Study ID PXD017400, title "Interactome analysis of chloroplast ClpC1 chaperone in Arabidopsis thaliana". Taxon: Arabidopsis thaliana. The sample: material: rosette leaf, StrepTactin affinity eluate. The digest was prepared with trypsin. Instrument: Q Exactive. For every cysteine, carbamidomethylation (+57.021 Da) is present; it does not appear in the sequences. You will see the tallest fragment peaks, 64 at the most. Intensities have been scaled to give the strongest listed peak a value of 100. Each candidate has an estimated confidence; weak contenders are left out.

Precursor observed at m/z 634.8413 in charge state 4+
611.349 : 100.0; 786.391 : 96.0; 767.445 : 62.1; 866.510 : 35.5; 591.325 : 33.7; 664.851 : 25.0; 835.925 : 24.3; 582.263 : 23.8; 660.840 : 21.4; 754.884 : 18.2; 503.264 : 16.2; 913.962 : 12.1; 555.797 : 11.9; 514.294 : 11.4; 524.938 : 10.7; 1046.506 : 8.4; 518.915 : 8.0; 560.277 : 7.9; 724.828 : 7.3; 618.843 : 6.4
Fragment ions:
mz,ion
514.29,y4
611.35,y5
767.45,y7
866.51,y8
555.80,b10 2+
591.33,b11 2+
664.85,b12 2+
786.39,b14 2+
835.93,b15 2+
913.96,b17 2+
618.84,p-CH4SO 4+
Ranking:
#1 GIM(+15.99)KPRPVSQAM(+15.99)QDVVGVPEIPR | 0.90
Molecular formula: C109H186N32O33S2 | Intensity explained: 77% | Cleavages seen: 9 of 22